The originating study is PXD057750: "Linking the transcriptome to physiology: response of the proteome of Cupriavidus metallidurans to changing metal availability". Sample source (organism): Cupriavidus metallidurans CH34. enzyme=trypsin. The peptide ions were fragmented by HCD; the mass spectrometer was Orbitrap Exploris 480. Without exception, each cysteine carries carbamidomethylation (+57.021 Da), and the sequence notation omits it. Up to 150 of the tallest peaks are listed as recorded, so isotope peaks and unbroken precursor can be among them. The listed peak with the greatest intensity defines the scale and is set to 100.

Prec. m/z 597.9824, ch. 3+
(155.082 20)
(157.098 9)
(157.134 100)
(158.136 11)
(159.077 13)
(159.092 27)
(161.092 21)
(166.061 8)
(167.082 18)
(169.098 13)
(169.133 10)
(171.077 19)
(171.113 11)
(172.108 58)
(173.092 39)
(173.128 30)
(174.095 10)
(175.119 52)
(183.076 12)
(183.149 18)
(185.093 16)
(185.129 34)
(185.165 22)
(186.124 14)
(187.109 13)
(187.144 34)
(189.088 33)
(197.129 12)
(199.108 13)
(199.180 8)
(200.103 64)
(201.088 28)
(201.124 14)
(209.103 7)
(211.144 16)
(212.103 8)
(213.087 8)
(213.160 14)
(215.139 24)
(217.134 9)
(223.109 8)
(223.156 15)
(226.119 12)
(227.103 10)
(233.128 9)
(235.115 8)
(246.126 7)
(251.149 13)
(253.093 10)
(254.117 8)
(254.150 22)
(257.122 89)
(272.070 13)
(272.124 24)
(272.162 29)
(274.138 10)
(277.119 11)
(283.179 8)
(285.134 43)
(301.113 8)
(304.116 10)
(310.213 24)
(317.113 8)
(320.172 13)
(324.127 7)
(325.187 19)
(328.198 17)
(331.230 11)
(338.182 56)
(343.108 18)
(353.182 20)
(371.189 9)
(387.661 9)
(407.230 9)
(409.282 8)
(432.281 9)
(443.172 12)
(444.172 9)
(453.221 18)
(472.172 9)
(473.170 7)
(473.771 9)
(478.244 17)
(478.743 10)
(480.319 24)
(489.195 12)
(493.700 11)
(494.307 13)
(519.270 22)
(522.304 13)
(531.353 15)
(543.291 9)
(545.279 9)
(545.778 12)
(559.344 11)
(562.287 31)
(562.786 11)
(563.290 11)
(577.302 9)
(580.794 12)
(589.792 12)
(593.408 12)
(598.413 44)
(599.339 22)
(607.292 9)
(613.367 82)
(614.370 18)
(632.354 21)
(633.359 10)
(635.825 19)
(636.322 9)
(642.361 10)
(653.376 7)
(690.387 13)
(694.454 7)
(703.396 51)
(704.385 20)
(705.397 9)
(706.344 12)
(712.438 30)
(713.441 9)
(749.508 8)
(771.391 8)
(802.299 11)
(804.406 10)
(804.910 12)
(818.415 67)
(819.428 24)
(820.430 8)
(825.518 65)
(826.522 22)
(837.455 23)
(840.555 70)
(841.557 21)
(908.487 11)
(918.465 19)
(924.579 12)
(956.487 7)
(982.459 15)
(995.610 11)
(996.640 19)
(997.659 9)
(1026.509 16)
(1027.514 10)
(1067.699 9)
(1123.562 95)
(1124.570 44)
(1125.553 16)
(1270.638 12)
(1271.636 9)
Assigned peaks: 157.134 is a2, 158.136 is a2 isotope, 175.119 is y1, 185.129 is b2, 254.150 is b3-H2O, 272.162 is b3, 320.172 is internal-SLH-H2O, 338.182 is internal-SLH, 453.221 is internal-HFPA, 478.244 is y8^2, 478.743 is y8^2 isotope, 494.307 is a5, 519.270 is y4, 522.304 is b5, 545.279 is b10^2, 545.778 is b10^2 isotope, 562.287 is y10^2, 562.786 is y10^2 isotope, 563.290 is y10^2 2nd isotope, 580.794 is b11^2, 632.354 is y5, 633.359 is y5 isotope, 635.825 is y11^2, 636.322 is y11^2 isotope, 703.396 is y6, 804.406 is y14^2, 804.910 is y14^2 isotope, 818.415 is y7, 837.455 is b8, 1026.509 is y9, 1027.514 is y9 isotope, 1123.562 is y10, 1124.570 is y10 isotope, 1270.638 is y11, 1271.636 is y11 isotope
Interpretation: ALSLHFPAHDALCIAR (confident)
Monoisotopic mass: 1790.9250 Da
Mass error: +0.2 ppm
Backbone bonds with an ion: 11 of 15
Source protein: Thiamine monophosphate synthase (thiE, Q1LS24)
Stretches of unproven order: A1-L2, L4-H5, C13-A15